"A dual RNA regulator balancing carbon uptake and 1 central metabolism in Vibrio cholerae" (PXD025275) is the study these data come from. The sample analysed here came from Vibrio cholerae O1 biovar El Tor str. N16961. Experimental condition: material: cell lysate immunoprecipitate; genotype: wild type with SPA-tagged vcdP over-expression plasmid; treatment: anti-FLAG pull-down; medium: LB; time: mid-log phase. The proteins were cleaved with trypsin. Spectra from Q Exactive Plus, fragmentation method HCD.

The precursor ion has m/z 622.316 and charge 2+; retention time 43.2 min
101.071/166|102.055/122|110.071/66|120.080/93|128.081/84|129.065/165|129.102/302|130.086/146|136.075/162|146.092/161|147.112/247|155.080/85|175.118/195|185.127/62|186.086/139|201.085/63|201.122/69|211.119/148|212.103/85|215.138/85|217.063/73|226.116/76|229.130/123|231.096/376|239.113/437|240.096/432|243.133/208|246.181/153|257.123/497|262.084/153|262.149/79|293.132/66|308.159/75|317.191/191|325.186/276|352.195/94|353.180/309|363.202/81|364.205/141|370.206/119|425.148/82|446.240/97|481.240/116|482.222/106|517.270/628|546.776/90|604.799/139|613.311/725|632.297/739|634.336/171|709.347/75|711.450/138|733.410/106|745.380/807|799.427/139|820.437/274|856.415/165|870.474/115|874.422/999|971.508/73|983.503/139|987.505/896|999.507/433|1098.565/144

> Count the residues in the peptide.
The peptide has 11 residues.

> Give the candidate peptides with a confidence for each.
1. QQIELDAEAAR (0.99)

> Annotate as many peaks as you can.
874.422 y8+
987.505 y9+
745.380 y7+
632.297 y6+
613.311 precursor-H2O++
517.270 y5+
257.123 b2+
239.113 b2-H2O+
240.096 b2-NH3+
353.180 b3-NH3+
243.133 int(IE)
175.118 y1+
317.191 y3+
101.071 a1+
856.415 y8-H2O+
229.130 a2+
102.055 imm(E)
370.206 b3+
481.240 b4-H2O+
482.222 b4-NH3+
352.195 b3-H2O+
215.138 int(IE-CO)
709.347 b6-H2O+
201.085 int(AE)

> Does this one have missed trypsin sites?
There are none.